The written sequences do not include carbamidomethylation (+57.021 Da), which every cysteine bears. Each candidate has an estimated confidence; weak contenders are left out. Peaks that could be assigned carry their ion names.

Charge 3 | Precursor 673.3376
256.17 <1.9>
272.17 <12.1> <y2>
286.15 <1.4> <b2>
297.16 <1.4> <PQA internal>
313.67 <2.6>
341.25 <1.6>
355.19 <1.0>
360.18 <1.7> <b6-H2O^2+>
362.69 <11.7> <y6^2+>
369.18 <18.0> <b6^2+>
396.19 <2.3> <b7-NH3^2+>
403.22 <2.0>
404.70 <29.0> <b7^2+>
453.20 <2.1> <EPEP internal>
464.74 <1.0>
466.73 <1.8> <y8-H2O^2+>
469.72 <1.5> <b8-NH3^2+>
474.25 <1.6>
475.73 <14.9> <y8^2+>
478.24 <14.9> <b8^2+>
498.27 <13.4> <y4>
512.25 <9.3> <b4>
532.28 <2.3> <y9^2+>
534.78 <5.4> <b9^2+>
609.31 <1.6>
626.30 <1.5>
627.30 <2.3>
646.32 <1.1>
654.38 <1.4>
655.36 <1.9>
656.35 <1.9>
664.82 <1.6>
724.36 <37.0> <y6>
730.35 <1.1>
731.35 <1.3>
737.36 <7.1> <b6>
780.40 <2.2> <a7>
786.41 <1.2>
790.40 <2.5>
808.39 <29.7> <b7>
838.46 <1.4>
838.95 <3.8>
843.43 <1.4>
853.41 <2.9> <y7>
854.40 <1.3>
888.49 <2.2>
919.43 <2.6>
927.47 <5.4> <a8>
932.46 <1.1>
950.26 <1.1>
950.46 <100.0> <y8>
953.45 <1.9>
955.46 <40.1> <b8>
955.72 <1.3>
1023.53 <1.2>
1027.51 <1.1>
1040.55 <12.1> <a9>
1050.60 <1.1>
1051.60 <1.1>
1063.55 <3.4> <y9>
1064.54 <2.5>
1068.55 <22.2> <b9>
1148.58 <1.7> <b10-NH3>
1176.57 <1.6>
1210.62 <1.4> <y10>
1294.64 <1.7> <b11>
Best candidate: REPEPQAFIPEPEPEPR (0.99)
Formula: C90H136N24O29 | Mass error: +0.2 ppm | Bond coverage: 10 of 16 | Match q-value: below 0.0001 | From protein: MJ0042 family finger-like domain protein (MXAN_5723, Q1D0G2) | Residues: 202-218 | Protein's organism: Myxococcus xanthus | Order taken from the database: R1-E2, P3-E4, P5-Q6, P12-E13, P14-E15, P16-R17

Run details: The sample is from Myxococcus xanthus DK 1622. Sample details: strain: DK1622 background; material: cells. Proteins were subjected to digestion with trypsin. Setup: Orbitrap Exploris 480, HCD.